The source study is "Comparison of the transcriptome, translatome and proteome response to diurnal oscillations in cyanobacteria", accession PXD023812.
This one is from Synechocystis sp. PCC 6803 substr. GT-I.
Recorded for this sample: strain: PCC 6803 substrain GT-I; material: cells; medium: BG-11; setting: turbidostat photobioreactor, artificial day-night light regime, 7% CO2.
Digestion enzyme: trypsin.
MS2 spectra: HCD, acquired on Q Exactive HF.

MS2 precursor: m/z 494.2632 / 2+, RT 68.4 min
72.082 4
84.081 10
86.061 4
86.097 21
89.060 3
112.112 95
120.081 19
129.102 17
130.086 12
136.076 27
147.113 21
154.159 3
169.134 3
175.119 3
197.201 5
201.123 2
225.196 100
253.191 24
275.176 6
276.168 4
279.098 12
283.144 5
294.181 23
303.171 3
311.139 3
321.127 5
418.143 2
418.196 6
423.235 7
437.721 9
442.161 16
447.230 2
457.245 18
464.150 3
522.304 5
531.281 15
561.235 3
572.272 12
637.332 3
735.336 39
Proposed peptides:
1) (+26)-LLYDYFK: 85%
Modifications: an acetaldehyde adduct on the N-terminus | Error: +0.5 ppm | Share of listed intensity explained: 85% | Protein match: Ferredoxin-dependent glutamate synthase 2 (gltS, P55038) | Protein positions: 526-532 | Measured neutral mass: 986.512 Da | Order not shown by the fragments: L1-L2
Explained peaks: 225.196 (a2+); 112.112 (a1+); 735.336 (y5+); 136.076 (immonium Y); 253.191 (b2+); 294.181 (y2+); 147.113 (y1+); 86.097 (immonium L/I); 120.081 (immonium F); 457.245 (y3+); 129.102 (y1-H2O+); 442.161 (int(YDY)); 531.281 (b4+); 279.098 (int(YD)); 572.272 (y4+); 130.086 (y1-NH3+); 84.081 (immonium K-NH3); 283.144 (int(YF-CO)); 311.139 (int(YF))